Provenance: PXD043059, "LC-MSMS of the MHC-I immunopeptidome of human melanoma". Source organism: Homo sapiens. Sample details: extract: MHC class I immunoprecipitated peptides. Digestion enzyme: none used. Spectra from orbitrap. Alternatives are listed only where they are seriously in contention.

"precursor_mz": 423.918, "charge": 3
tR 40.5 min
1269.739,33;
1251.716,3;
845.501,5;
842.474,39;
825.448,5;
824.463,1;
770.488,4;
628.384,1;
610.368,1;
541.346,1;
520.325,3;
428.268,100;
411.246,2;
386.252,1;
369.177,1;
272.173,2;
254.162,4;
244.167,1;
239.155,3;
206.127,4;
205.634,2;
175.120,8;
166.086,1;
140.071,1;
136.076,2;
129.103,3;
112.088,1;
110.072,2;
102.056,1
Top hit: RTIGISVDPRR (98%)
Mods: none | Elemental formula: C53H96N20O16 | Monoisotopic mass: 1268.7313 Da | Cleavages seen: 5 of 10 | Source protein: Large ribosomal subunit protein eL13 (RPL13, P26373) | Species: Homo sapiens | Order taken from the database: R1-G4, V7-D8, P9-R10
Annotation:
- y1, 175.120
- b4, 428.268
- b5, 541.346
- b6, 628.384
- b8, 842.474
- y3-NH3, 411.246
- y3-NH3++, 206.127
- b6-H2O, 610.368
- b8-H2O, 824.463
- b8-NH3, 825.448
- parent, 1269.739
- internal-PR, 254.162
- Imm-R-NH3, 112.088